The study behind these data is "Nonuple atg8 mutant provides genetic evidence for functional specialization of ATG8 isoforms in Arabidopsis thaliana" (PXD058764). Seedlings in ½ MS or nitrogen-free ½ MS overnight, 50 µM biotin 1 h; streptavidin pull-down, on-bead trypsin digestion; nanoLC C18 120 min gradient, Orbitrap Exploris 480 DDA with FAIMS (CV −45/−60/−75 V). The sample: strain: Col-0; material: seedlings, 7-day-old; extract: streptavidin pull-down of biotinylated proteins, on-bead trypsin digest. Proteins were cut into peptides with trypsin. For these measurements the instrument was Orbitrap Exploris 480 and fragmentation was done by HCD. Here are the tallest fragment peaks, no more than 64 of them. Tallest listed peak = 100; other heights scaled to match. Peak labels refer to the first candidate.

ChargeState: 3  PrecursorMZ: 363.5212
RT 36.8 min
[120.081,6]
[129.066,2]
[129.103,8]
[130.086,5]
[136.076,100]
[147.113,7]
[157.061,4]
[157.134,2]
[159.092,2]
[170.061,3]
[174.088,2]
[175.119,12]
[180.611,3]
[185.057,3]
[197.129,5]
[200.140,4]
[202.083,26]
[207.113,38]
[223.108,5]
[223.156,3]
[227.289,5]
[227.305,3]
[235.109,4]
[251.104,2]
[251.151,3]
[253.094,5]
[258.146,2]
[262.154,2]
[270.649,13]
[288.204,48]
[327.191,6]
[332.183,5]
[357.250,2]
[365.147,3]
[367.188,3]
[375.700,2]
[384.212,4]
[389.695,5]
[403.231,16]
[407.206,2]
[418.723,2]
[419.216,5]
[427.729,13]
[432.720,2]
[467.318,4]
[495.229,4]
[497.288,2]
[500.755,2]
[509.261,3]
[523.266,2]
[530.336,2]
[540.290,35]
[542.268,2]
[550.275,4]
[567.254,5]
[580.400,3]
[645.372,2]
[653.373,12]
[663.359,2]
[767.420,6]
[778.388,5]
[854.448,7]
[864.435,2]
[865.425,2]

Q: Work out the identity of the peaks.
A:
* 136.08 = immonium Y
* 174.09 = internal SN-CO
* 175.12 = y1
* 202.08 = internal SN
* 207.11 = a2
* 223.11 = internal YS-CO
* 223.16 = internal IH-CO
* 235.11 = b2
* 251.10 = internal YS
* 251.15 = internal IH
* 253.09 = internal HD
* 270.65 = y4²⁺
* 288.20 = y2
* 327.19 = y5²⁺
* 365.15 = internal YSN
* 375.70 = y6-NH3²⁺
* 384.21 = y6²⁺
* 403.23 = y3
* 418.72 = y7-H2O²⁺
* 419.22 = y7-NH3²⁺
* 427.73 = y7²⁺
* 509.26 = y8²⁺
* 523.27 = y4-NH3
* 540.29 = y4
* 653.37 = y5
* 767.42 = y6
* 854.45 = y7

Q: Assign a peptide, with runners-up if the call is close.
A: {"AYSNIHDLR": "secure, 99%"}

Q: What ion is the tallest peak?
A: m/z 136.076 corresponds to immonium Y, i.e. the immonium ion of tyrosine.